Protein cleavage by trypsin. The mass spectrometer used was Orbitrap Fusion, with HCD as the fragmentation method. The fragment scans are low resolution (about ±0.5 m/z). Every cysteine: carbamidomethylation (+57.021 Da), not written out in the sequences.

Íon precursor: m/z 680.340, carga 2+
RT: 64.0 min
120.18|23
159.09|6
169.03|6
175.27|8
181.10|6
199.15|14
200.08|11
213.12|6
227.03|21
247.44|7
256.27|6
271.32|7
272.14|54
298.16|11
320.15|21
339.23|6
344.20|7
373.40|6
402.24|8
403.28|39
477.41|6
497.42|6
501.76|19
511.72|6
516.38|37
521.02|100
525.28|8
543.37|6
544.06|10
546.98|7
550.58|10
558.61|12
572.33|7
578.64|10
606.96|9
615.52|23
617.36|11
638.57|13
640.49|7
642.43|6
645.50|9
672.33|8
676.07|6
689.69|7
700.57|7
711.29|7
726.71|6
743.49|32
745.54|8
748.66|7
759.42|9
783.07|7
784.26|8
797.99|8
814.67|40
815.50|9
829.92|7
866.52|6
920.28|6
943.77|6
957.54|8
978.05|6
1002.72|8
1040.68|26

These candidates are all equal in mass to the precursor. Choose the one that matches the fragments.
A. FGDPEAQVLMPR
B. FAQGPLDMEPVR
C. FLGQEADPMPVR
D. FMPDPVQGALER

The answer is A. Matched ions (b and y): 16 for A, 3 for B, 3 for C and 4 for D.

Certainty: 99%
Labelled peaks:
y1	175.27
y2	272.14
b3	320.15
y3	403.28
y4	516.38
y9²⁺	521.02
y10²⁺	578.64
y11²⁺	606.96
y5	615.52
b6	617.36
y6	743.49
y7	814.67
y7 M+1	815.50
b9	957.54
y9	1040.68